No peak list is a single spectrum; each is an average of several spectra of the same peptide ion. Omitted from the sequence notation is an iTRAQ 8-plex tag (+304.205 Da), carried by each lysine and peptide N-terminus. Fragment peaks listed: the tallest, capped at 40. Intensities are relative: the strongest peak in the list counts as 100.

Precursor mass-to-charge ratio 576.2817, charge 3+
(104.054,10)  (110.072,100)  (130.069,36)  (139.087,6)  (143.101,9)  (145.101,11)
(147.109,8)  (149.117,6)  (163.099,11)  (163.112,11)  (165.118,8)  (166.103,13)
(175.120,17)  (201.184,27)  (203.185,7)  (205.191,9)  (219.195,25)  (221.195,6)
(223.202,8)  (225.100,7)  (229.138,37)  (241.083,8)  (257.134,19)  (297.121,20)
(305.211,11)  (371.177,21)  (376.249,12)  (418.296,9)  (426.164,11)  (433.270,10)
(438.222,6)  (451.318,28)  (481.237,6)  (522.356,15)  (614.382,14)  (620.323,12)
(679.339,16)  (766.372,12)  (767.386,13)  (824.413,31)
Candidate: AGMDSHGFGMASVR
Match probability: 0.99
Mods: only the fixed ones; Chemical formula: C65[13C]7H115N22[15N]O22S2; Monoisotopic mass: 1725.8234 Da; Intensity explained: 39%; Cleavages seen: 8 of 13; Species: Escherichia coli; Order taken from the database: M3-D4, G9-V13
Identified fragments:
* 104.05 = immonium M
* 110.07 = immonium H
* 175.12 = y1
* 305.21 = intact tag
* 376.25 = b1
* 433.27 = b2
* 481.24 = y9²⁺
* 620.32 = y6
* 679.34 = b4
* 766.37 = b5
* 767.39 = y7
* 824.41 = y8

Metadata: The sample is from Escherichia coli. Frag. method: HCD.